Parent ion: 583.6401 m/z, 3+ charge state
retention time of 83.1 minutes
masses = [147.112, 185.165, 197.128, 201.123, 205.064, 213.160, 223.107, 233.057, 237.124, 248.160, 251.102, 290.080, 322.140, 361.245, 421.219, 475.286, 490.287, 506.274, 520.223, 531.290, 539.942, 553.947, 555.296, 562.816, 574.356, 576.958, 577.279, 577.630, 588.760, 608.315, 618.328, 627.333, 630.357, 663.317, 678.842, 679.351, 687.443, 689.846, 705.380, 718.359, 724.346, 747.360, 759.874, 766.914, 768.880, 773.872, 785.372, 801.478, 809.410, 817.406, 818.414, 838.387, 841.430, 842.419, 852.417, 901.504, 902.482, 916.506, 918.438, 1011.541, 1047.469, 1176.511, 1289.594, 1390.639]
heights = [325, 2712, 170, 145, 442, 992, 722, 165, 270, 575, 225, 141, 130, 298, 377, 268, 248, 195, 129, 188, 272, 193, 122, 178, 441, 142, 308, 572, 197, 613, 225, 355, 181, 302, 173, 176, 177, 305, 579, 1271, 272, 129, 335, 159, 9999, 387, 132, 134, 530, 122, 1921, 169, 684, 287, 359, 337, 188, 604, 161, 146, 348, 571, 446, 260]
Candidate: IVTGYPRDEVEELTK
ID confidence: 0.99
Modifications: none
Molecular formula: C77H125N19O27
Calculated mass: 1747.8992 Da
Matched intensity: 60%
Bonds covered: 9 of 14
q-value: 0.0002
Neutral mass: 1747.898 Da
Order not shown by the fragments: P6-E11
Fragment assignments:
- 147.112: y_1
- 185.165: a_2
- 201.123: VT internal
- 213.160: b_2
- 248.160: y_2
- 322.140: TGY internal
- 361.245: y_3
- 490.287: y_4
- 608.315: y_10²⁺
- 689.846: y_11²⁺
- 718.359: y_12²⁺
- 759.874: y_13-H2O²⁺
- 768.880: y_13²⁺
- 809.410: y_14-H2O²⁺
- 818.414: y_14²⁺

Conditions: Conditions of this sample: material: cell lysate; treatment: vehicle (DMSO); time: 4 h. Proteins were cut into peptides with trypsin. The instrument used was Orbitrap Fusion.